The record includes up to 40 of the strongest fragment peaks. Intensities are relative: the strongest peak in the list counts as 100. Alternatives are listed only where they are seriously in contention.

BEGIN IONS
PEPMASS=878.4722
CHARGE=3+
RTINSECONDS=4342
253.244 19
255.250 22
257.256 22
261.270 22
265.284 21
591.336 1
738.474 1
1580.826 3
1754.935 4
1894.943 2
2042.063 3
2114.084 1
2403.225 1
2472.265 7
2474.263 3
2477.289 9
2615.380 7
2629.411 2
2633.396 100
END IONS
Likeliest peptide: [TMTpro]-SQAPC[Carbamidomethyl]ANK[TMTpro]DEADLSSK[TMTpro] (0.90)
Calculated monoisotopic mass: 2632.3948 Da
Precursor mass error: -0.0 ppm
Explained intensity: 43%
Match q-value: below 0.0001
Fragment matches: 591.336 b3, 738.474 y4, 1580.826 b9, 2114.084 y14, 2633.396 p

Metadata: Derived from Cricetulus griseus. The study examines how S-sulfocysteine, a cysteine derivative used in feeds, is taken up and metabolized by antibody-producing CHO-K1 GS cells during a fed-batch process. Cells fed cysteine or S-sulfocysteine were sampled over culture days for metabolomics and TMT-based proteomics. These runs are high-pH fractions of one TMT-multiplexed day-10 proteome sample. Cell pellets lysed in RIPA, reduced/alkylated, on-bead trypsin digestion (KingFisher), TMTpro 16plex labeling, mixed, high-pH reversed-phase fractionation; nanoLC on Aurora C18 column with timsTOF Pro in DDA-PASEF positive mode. Sample details: run type: fraction series; strain: CHO-K1 GS; material: cells; extract: tryptic peptides, high pH reversed-phase fraction; fraction: fraction 3. Digested with trypsin. Acquisition instrument: timsTOF Pro.